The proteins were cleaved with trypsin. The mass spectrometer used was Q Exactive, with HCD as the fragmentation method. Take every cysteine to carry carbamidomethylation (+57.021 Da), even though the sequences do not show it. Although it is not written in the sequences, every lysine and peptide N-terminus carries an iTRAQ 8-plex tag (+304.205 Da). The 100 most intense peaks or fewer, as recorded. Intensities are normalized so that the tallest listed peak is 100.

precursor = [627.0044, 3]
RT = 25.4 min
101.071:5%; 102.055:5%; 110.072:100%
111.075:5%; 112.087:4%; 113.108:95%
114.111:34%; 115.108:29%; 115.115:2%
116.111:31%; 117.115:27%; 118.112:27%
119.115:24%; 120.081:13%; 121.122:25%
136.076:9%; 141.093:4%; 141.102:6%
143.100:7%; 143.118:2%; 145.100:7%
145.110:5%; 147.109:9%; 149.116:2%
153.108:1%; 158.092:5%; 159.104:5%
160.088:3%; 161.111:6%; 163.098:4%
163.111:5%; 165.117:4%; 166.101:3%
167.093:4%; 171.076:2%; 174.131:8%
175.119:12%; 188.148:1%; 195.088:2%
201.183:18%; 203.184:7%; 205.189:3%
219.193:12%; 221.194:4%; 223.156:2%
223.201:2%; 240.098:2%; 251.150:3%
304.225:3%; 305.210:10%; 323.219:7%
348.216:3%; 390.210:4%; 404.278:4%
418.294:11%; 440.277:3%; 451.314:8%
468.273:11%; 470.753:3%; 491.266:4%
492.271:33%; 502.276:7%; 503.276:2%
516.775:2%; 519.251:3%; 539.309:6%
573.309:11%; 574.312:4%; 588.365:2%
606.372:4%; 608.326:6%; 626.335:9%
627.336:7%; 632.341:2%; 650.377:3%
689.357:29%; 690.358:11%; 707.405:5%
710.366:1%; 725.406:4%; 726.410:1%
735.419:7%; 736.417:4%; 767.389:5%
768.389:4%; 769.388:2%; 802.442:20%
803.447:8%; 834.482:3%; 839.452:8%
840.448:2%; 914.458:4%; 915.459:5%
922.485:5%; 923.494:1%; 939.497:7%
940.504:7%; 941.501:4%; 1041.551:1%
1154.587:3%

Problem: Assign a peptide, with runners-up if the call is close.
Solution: YASVNTHLGIEQSR
Assignment confidence: confident

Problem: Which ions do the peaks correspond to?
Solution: 101.071: imm. Q | 102.055: imm. E | 110.072: imm. H | 111.075: imm. H 13C | 112.087: imm. R-NH3 | 113.108: reporter ion | 114.111: reporter ion | 115.108: reporter ion | 115.115: reporter ion | 116.111: reporter ion | 117.115: reporter ion | 118.112: reporter ion | 119.115: reporter ion | 121.122: reporter ion | 136.076: imm. Y | 158.092: y1-NH3 | 175.119: y1 | 223.156: int(HL-CO) | 251.150: int(HL) | 305.210: whole tag | 390.210: y3 | 440.277: a1 | 468.273: b1 | 519.251: y4 | 539.309: b2 | 608.326: b3-H2O | 632.341: y5 | 689.357: y6 | 690.358: y6 13C | 707.405: b4-H2O | 725.406: b4 | 726.410: b4 13C | 802.442: y7 | 803.447: y7 13C | 839.452: b5 | 840.448: b5 13C | 922.485: b6-H2O | 923.494: b6-H2O 13C | 939.497: y8 | 940.504: y8 13C | 941.501: y8 13C2 | 1154.587: y10

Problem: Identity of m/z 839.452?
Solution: Ion: b5. m/z: 839.452. Corresponds to the first 5 residues (YASVN), charge 1+.